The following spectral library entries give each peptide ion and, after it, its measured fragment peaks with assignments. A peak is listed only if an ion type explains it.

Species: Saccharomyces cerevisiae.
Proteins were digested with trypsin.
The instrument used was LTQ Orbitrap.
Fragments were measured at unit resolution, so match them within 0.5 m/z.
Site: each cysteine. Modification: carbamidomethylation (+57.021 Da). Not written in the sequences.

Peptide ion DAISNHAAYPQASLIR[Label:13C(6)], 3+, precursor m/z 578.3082
395.7 100 y7++
477.3 36 y8++ or y4-NH3
494.4 13 y4
565.5 31 y5
620.4 17 b12++
693.6 7 y6
717.5 33 y13++
780.4 32 b8
790.5 23 y7
943.4 62 b9
944.4 12 b9 13C
953.5 7 y8
Confidence in the match: very high, 99%